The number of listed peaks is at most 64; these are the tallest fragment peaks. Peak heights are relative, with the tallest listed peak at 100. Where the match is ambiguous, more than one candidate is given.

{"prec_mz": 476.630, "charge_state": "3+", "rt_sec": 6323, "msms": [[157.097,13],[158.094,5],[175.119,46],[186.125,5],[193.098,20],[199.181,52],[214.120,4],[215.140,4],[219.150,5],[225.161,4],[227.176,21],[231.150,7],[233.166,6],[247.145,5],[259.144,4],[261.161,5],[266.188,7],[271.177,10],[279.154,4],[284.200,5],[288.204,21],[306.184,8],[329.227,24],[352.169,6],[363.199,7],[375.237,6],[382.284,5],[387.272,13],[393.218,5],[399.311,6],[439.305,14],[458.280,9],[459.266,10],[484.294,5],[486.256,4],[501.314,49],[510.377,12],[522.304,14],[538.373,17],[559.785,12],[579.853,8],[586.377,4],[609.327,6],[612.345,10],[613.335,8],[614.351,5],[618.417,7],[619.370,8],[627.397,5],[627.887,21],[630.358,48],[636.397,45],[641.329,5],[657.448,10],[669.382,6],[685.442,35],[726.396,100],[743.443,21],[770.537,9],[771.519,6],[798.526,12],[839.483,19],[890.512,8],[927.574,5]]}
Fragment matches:
175.119,y1 +R
288.204,y2 +L
387.272,y3 +V
798.526,y7
630.358,b5
627.397,b11^2+
158.094,y1-17
271.177,y2-17
612.345,b5-18
613.335,b5-17
Possible sequences:
1. K(cam)FPVTPVKSVLR - long shot
2. (cam)-KFPVTPVKSVLR - long shot
These differ only in where the modification sits.

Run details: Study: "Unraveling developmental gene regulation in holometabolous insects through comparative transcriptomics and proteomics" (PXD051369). The biological source of the sample is Bombyx mori. Experimental condition: material: whole animal; time: pupa, day 3 post-pupation; stage: pupa. Digested with trypsin. Spectra were recorded on Orbitrap Exploris 480 using HCD fragmentation.